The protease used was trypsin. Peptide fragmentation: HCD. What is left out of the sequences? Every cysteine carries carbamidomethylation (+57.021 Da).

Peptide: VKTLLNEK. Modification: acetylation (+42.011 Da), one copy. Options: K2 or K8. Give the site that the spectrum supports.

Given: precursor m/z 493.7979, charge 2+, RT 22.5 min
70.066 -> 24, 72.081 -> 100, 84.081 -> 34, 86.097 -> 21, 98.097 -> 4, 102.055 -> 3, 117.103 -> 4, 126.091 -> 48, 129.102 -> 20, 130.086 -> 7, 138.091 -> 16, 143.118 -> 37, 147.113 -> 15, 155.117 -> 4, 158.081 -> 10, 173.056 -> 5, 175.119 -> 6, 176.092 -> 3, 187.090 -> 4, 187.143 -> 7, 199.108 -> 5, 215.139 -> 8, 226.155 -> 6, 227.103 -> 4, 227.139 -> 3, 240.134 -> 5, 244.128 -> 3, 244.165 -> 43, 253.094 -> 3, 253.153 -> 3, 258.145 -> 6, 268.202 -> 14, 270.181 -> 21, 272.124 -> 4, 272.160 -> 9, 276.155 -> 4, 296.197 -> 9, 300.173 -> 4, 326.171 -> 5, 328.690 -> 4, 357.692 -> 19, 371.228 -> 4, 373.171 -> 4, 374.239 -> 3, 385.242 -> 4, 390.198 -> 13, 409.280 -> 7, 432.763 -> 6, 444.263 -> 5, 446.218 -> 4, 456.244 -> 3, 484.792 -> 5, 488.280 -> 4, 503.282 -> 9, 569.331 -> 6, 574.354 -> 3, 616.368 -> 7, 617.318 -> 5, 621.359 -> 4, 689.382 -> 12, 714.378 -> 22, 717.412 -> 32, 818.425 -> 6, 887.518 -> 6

The evidence from y1 at 147.113, b2 at 270.181 and y6 at 717.412 fits K2 and not K8. The modification is located at K2, i.e. VK(ac)TLLNEK.

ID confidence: 90%
Annotation: [(72.081, "V immonium"), (84.081, "K-NH3 immonium"), (86.097, "L/I immonium"), (102.055, "E immonium"), (126.091, "K(ac)-NH3 immonium"), (129.102, "y1-H2O"), (130.086, "y1-NH3"), (143.118, "K(ac) immonium"), (147.113, "y1"), (253.153, "b2-NH3"), (258.145, "y2-H2O"), (270.181, "b2"), (276.155, "y2"), (300.173, "y5-NH3++"), (371.228, "b3"), (373.171, "y3-NH3"), (385.242, "K(ac)TL internal"), (390.198, "y3"), (444.263, "y7++"), (484.792, "parent-H2O++"), (503.282, "y4"), (616.368, "y5"), (717.412, "y6"), (887.518, "y7")]